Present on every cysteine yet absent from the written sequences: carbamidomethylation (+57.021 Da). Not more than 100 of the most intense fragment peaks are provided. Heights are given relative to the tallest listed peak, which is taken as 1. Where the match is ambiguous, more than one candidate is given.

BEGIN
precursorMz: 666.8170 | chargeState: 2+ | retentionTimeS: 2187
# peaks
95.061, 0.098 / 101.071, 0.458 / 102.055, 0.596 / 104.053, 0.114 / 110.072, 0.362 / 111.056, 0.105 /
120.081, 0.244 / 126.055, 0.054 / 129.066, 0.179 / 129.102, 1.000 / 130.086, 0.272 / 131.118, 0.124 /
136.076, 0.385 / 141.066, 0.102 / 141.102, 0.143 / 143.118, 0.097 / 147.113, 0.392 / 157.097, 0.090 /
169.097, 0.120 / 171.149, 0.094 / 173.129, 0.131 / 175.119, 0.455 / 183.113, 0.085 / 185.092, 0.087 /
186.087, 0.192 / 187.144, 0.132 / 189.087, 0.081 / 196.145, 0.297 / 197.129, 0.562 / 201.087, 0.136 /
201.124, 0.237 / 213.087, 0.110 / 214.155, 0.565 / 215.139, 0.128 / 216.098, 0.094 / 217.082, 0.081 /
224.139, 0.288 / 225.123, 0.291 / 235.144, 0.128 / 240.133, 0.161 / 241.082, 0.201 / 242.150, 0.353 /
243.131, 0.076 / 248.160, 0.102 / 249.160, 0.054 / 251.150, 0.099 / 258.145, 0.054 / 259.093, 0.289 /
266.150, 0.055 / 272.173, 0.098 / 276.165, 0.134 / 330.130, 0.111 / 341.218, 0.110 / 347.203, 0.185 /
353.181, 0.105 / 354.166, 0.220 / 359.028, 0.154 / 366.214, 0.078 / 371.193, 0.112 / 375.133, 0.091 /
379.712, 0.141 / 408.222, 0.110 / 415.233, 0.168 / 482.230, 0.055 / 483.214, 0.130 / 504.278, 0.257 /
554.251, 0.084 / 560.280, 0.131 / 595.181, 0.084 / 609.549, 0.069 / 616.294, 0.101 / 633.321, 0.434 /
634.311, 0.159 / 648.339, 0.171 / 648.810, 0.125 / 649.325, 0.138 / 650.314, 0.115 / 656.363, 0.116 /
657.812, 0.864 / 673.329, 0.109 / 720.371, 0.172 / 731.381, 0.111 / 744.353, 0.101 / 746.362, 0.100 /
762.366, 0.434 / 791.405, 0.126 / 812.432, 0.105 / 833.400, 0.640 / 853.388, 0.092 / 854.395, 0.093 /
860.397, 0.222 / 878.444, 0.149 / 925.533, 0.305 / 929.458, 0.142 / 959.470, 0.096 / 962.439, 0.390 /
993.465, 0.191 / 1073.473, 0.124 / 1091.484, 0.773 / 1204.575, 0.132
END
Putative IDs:
* QLEAEEDELTR [likely, 70%]
* something unlisted [unlikely, 30%]
Precursor neutral mass: 1331.619 Da
Peak identities: [(101.071, "a1+"), (102.055, "E immonium"), (175.119, "y1+"), (214.155, "a2+"), (224.139, "b2-H2O+"), (225.123, "b2-NH3+"), (242.150, "b2+"), (276.165, "y2+"), (330.130, "internal EAE"), (353.181, "b3-H2O+"), (354.166, "b3-NH3+"), (371.193, "b3+"), (554.251, "b5-NH3+"), (616.294, "y5-NH3+"), (633.321, "y5+"), (657.812, "precursor-H2O++"), (744.353, "y6-H2O+"), (762.366, "y6+"), (962.439, "y8+"), (1073.473, "y9-H2O+"), (1091.484, "y9+"), (1204.575, "y10+")]

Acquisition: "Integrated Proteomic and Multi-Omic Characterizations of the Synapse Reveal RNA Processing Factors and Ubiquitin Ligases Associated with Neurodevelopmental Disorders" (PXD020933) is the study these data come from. The study's record names Homo sapiens and Mus musculus. Experimental condition: strain: hiPSC-derived induced neurons; material: induced neurons; time: 3 weeks; extract: postsynaptic density fraction. Proteolysis: trypsin. Spectra were acquired by HCD fragmentation; the instrument was Q Exactive.